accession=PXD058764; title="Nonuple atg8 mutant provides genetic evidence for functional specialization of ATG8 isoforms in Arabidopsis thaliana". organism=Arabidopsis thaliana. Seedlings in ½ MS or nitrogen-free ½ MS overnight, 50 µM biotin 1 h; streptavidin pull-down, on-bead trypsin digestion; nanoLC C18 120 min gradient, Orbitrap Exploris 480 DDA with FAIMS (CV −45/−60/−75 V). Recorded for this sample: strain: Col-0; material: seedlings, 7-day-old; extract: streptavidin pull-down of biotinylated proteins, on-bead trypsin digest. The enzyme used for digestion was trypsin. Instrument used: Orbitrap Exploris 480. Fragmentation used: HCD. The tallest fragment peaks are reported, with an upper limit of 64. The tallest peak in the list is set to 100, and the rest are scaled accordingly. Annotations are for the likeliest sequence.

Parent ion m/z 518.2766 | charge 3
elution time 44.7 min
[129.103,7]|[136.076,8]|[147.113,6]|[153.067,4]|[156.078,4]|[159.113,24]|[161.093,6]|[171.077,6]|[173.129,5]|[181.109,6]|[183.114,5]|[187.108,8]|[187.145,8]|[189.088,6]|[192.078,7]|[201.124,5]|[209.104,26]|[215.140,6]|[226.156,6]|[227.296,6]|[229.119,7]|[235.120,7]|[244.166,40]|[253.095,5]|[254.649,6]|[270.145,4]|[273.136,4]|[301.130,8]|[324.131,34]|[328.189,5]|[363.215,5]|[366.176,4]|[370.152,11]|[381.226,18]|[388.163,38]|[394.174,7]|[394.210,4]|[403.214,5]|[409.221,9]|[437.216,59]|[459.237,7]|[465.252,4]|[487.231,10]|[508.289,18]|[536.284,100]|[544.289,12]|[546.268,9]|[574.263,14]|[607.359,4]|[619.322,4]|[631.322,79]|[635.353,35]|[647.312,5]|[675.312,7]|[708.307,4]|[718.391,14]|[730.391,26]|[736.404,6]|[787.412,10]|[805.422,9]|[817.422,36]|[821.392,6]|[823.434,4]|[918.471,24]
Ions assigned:
147.113 → y(1)+
244.166 → y(2)+
381.226 → y(3)+
544.289 → y(4)+
631.322 → y(5)+
730.391 → y(6)+
817.422 → y(7)+
918.471 → y(8)+
209.104 → b(2)+
324.131 → b(3)+
437.216 → b(4)+
536.284 → b(5)+
635.353 → b(6)+
736.404 → b(7)+
823.434 → b(8)+
129.103 → y(1)-H2O+
226.156 → y(2)-H2O+
363.215 → y(3)-H2O+
718.391 → b(7)-H2O+
805.422 → b(8)-H2O+
403.214 → b(8)-H2O++
181.109 → a(2)+
409.221 → a(4)+
508.289 → a(5)+
607.359 → a(6)+
159.113 → int(SV-CO)
161.093 → int(TS-CO)
171.077 → int(TS-H2O)
173.129 → int(VT-CO)
183.114 → int(VT-H2O)
187.108 → int(SV)
189.088 → int(TS)
201.124 → int(VT)
229.119 → int(DL)
235.120 → int(HP)
253.095 → int(HD)
273.136 → int(YH-CO)
301.130 → int(YH)
328.189 → int(DLV)
366.176 → int(HDL)
370.152 → int(SYH-H2O)
388.163 → int(SYH)
487.231 → int(VSYH)
136.076 → imm Y
Top candidate: AHDLVVTSVSYHPK
Certainty: high, 99%
Also possible: -
Theoretical neutral mass: 1551.8045 Da; Explained intensity: 86%; Precursor neutral mass: 1551.808 Da